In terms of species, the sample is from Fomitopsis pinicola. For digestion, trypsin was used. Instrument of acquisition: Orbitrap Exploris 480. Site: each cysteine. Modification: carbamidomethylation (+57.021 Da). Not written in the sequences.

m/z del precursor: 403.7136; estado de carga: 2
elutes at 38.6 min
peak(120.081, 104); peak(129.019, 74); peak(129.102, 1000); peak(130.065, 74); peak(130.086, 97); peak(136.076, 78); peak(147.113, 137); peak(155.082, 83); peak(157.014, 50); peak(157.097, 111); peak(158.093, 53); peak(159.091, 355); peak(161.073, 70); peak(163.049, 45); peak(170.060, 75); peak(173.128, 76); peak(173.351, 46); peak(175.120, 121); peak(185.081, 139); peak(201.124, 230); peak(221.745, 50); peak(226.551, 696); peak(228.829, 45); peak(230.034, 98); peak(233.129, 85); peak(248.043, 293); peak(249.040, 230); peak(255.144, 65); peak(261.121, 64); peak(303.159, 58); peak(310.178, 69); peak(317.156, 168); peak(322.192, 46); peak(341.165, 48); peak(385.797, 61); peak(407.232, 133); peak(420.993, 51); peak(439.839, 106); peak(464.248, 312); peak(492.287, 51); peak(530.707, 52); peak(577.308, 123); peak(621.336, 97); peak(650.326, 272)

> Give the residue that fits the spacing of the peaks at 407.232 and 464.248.
The difference is 57.016, which corresponds to glycine (G), residue mass 57.021.

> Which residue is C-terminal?
Lysine [K].

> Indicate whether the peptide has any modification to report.
No, there is none to report.

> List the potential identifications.
GVWGPYK, 98%

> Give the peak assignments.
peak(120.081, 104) none; peak(129.019, 74) none; peak(129.102, 1000) a2; peak(130.065, 74) none; peak(130.086, 97) y1-NH3; peak(136.076, 78) imm(Y); peak(147.113, 137) y1; peak(155.082, 83) int. GP; peak(157.014, 50) none; peak(157.097, 111) b2; peak(158.093, 53) none; peak(159.091, 355) imm(W); peak(161.073, 70) none; peak(163.049, 45) none; peak(170.060, 75) none; peak(173.128, 76) none; peak(173.351, 46) none; peak(175.120, 121) none; peak(185.081, 139) none; peak(201.124, 230) none; peak(221.745, 50) none; peak(226.551, 696) none; peak(228.829, 45) none; peak(230.034, 98) none; peak(233.129, 85) int. PY-CO; peak(248.043, 293) none; peak(249.040, 230) none; peak(255.144, 65) none; peak(261.121, 64) int. PY; peak(303.159, 58) none; peak(310.178, 69) y2; peak(317.156, 168) y5-NH3++; peak(322.192, 46) none; peak(341.165, 48) none; peak(385.797, 61) none; peak(407.232, 133) y3; peak(420.993, 51) none; peak(439.839, 106) none; peak(464.248, 312) y4; peak(492.287, 51) none; peak(530.707, 52) none; peak(577.308, 123) none; peak(621.336, 97) none; peak(650.326, 272) y5